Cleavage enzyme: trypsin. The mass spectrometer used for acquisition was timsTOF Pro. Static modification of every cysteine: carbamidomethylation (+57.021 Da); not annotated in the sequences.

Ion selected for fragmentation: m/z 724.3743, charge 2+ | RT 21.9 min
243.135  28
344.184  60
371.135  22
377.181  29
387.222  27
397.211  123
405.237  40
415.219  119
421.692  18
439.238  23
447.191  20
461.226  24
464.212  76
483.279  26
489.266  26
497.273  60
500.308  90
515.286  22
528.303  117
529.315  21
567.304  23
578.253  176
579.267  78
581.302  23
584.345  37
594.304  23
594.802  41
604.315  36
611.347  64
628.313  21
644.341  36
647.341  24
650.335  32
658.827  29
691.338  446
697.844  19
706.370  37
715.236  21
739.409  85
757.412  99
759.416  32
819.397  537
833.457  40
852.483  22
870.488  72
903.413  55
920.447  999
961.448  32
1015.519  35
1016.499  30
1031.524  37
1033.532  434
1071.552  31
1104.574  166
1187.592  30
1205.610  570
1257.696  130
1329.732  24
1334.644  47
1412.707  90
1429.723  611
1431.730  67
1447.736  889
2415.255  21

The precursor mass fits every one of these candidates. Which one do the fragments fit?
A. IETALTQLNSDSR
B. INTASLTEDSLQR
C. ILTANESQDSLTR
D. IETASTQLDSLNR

Answer: A

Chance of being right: 99%
Ion assignments: 243.14 b2+, 344.18 b3+, 377.18 y3+, 387.22 a4+, 397.21 b4-H2O+, 415.22 b4+, 447.19 y4-NH3+, 464.21 y4+, 500.31 a5+, 528.30 b5+, 578.25 y5+, 594.30 y11-H2O++, 594.80 y11-NH3++, 611.35 b6-H2O+, 658.83 y12-H2O++, 691.34 y6+, 739.41 b7-H2O+, 757.41 b7+, 819.40 y7+, 852.48 b8-H2O+, 870.49 b8+, 903.41 y8-NH3+, 920.45 y8+, 1015.52 y9-H2O+, 1016.50 y9-NH3+, 1033.53 y9+, 1071.55 b10+, 1104.57 y10+, 1187.59 y11-H2O+, 1205.61 y11+, 1334.64 y12+, 1447.74 precursor+